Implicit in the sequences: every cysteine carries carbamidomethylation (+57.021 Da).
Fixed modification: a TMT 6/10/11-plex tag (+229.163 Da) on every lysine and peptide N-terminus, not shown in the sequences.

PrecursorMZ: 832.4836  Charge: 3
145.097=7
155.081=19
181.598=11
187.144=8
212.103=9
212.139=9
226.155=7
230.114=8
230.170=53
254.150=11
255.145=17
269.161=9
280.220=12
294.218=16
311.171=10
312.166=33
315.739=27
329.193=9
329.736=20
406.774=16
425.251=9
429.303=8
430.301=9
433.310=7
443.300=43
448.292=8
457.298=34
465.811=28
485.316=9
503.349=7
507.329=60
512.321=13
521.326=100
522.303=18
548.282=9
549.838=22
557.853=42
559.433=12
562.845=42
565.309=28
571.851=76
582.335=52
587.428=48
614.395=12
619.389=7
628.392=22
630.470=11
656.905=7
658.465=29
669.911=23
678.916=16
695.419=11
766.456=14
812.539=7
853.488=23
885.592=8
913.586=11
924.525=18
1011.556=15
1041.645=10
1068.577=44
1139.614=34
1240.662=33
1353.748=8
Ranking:
1. KAPGTQTLTAGSASALPGVGPR (0.99)
Calculated mass: 2494.4273 Da
Error: +0.7 ppm
Intensity explained: 72%
Bonds covered: 16 of 21
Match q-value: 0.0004
Source protein: Oxysterol-binding protein (Osbpl7, A0ABK0L2K0)
Location: 155-176
Species: Rattus norvegicus
Measured neutral mass: 2494.429 Da
Peak labels: y3+ at 329.19 | y6+ at 582.34 | y7+ at 695.42 | y8+ at 766.46 | y9+ at 853.49 | y10+ at 924.53 | y11+ at 1011.56 | y12+ at 1068.58 | y13+ at 1139.61 | y14+ at 1240.66 | y15+ at 1353.75 | b1+ at 587.43 | b1++ at 294.22 | b2+ at 658.47 | b2++ at 329.74 | b4+ at 812.54 | b4++ at 406.77 | b5+ at 913.59 | b5++ at 457.30 | b6+ at 1041.65 | b6++ at 521.33 | b7++ at 571.85 | b8++ at 628.39 | b9++ at 678.92 | y2-NH3+ at 255.15 | y3-NH3+ at 312.17 | y6-NH3+ at 565.31 | b5-H2O++ at 448.29 | b6-H2O++ at 512.32 | b7-H2O++ at 562.85 | b8-H2O++ at 619.39 | b9-H2O++ at 669.91 | a1+ at 559.43 | a2+ at 630.47 | a5+ at 885.59 | PG internal at 155.08 | TQ-H2O internal at 212.10 | TQ internal at 230.11 | PGV internal at 254.15 | PGVG internal at 311.17 | tag ion at 230.17

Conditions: Organism of origin: Rattus norvegicus. The sample: material: whole brain. The digesting enzyme was trypsin. Instrument = Orbitrap Fusion; fragmentation = HCD.